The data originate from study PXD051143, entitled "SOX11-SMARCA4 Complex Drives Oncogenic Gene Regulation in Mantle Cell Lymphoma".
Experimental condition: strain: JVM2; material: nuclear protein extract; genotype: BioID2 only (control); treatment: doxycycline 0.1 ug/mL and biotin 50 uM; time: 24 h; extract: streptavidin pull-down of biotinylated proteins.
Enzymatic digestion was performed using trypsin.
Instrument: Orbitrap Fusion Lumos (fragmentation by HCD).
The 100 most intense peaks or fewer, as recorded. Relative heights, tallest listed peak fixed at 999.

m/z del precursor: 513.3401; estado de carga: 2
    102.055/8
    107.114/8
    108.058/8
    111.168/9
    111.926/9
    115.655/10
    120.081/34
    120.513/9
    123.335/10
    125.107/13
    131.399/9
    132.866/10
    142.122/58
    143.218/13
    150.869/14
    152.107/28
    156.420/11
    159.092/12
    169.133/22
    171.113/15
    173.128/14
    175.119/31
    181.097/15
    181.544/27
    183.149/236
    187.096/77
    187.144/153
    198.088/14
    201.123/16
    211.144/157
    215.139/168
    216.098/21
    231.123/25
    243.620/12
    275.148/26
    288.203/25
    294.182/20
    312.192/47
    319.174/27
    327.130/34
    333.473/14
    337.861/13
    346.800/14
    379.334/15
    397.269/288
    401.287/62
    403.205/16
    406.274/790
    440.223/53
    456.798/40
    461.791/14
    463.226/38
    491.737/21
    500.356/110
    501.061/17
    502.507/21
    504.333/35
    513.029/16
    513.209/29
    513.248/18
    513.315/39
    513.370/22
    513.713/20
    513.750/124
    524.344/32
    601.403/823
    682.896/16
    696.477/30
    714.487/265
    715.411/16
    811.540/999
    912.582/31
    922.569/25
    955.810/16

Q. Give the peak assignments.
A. y1 at 175.12 | y2 at 288.20 | y3 at 401.29 | y4 at 500.36 | y5 at 601.40 | y6 at 714.49 | y7 at 811.54 | y7^2+ at 406.27 | y8 at 912.58 | y8^2+ at 456.80 | b2 at 215.14 | b3 at 312.19 | y6-18 at 696.48 | y7-18^2+ at 397.27 | b3-18 at 294.18 | a2 at 187.14 | prec-18^2+ at 504.33 | internal-TV-28 at 173.13 | internal-PL-28 at 183.15 | internal-TV at 201.12 | internal-PL at 211.14 | internal-PLTVL at 524.34

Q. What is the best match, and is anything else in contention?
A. LTPLTVLLR
Conf.: near certain, 99%

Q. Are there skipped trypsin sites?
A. There are none.

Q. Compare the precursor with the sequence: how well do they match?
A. A theoretical m/z of 513.3395 puts the error at +1.2 ppm.

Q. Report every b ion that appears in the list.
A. b2 and b3.

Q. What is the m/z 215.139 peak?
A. What appears at m/z 215.139 is b2, namely the first 2 residues (LT), charge 1+.